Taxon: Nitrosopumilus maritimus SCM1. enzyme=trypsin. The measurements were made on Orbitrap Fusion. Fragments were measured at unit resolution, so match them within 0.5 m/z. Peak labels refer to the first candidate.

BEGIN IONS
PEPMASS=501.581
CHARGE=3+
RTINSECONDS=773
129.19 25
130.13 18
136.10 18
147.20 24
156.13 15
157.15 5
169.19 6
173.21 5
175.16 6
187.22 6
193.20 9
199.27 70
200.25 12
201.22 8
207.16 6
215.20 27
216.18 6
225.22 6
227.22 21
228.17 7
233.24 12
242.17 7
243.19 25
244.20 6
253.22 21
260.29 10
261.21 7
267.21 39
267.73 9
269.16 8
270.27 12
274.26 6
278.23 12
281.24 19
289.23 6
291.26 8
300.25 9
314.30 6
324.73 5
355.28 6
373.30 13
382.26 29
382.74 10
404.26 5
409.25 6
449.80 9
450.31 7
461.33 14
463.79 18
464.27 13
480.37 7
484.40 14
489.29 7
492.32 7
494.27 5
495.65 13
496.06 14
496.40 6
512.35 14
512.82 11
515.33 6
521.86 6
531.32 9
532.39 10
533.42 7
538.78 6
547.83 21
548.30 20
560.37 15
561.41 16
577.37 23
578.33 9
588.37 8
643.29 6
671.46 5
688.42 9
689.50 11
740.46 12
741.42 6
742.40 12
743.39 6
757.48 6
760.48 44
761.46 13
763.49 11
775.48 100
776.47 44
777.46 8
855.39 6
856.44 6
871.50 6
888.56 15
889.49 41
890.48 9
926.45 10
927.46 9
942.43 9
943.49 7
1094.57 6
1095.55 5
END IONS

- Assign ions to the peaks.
  y1 +K at 147.20, y2 +M at 278.23, y3 +M at 409.25, y4 +A at 480.37, y5 +P at 577.37, y5++ at 289.23, y6 +Y at 740.46, y7 +D at 855.39, y8 +S at 942.43, b2 +LR at 270.27, b5 +PGH at 561.41, b5++ at 281.24, b6++ +S at 324.73, b7 +D at 763.49, b7++ at 382.26, b8 +Y at 926.45, b8++ at 463.79, b9++ +P at 512.35, b10 +A at 1094.57, b10++ at 547.83, y1-H2O at 129.19, y2-H2O at 260.29, b2-NH3 at 253.22, a2 at 242.17, p-H2O+++ at 495.65, Y immonium at 136.10, y5 M+1 at 578.33, y6 M+1 at 741.42, b10 M+1 at 1095.55

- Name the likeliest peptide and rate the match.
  {"LRPGHSDYPAMMK": "high, 99%"}

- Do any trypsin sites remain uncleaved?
  None present.

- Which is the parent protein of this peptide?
  Chorismate synthase (aroC, A9A230), residues 103 to 115.

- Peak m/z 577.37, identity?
  Identity of m/z 577.37: y5 - the last 5 residues (PAMMK), charge 1+.